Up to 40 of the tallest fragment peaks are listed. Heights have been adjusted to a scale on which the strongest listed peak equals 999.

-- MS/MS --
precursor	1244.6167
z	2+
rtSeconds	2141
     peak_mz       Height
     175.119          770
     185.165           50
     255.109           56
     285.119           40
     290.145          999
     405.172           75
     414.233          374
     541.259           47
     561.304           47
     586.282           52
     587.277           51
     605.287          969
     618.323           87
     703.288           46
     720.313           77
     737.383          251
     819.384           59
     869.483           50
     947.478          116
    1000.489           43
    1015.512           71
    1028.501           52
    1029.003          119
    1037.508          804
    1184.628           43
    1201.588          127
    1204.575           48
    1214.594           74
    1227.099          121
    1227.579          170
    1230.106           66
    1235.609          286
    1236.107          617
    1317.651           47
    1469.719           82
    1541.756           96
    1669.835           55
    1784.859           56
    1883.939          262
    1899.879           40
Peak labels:
175.12 y1 +R
290.15 y2 +D
405.17 y3 +D
605.29 y5 +SI
720.31 y6 +D
819.38 y7 +V
947.48 y8 +K
1204.58 y10 +QE
1317.65 y11 +I
737.38 y12²⁺ +R
1037.51 y18²⁺
586.28 b6
1541.76 b14
1669.84 b15 +K
1883.94 b17 +VD
587.28 y5-H2O
703.29 y6-NH3
1000.49 y17-NH3²⁺
1028.50 y18-H2O²⁺
1029.00 y18-NH3²⁺
185.17 a2
1235.61 parent-H2O²⁺
1236.11 parent-NH3²⁺
Likeliest peptide: LVSDGNINSDRIQEKVDSIDDR
Confidence in the match: confident, 99%
Mods: none | Chemical formula: C101H170N32O41 | Theoretical neutral mass: 2487.2201 Da | Bonds covered: 12 of 21 | Species: Homo sapiens

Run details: Sample species: Homo sapiens. Recorded for this sample: clinical group: histologically normal; time: fetal; material: testis; extract: basic reversed-phase peptide fractionation; method: basic reversed-phase fractionation, LTQ Orbitrap Elite; fraction: 26. Digestion was done with trypsin. Fragmentation | HCD.